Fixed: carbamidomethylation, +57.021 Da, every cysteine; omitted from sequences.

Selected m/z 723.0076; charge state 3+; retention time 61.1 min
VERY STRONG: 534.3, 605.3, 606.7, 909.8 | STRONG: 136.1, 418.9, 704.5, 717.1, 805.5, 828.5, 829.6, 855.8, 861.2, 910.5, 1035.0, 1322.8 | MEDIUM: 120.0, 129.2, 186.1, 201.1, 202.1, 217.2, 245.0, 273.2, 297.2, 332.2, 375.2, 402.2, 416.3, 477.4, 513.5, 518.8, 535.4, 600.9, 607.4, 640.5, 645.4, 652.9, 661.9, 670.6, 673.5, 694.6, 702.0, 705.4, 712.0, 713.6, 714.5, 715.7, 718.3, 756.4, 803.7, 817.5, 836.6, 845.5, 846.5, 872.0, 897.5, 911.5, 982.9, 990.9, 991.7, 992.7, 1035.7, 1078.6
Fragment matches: 120.0 -> immonium F, 273.2 -> b3, 402.2 -> b4, 477.4 -> y5, 534.3 -> y6, 535.4 -> y6 iso1, 605.3 -> y7, 661.9 -> y14^2, 704.5 -> y8, 705.4 -> y8 iso1, 805.5 -> y9, 817.5 -> b16^2 or a8, 845.5 -> b8, 846.5 -> b8 iso1, 1078.6 -> y12, 1322.8 -> y14
Suggested sequence: NSAEFPAQPFSGETVAGGSSAR, probability 99%
Theoretical neutral mass: 2165.9978 Da
Intensity explained: 28%
Bond coverage: 9 of 21
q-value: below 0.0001
Protein match: PH domain-containing protein (TGME49_208340, S8GKP6)
Residues: 110-131
Protein's organism: Toxoplasma gondii
Observed mass: 2166.001 Da
Residues the ladder does not order: N1-A3, F5-Q8, P9-F10, S11-E13, G18-R22

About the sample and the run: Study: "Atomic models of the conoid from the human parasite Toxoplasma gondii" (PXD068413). Organism of origin: Toxoplasma gondii. The protease here was trypsin. The instrument used was Orbitrap Eclipse. Fragment tolerance: 0.5 m/z.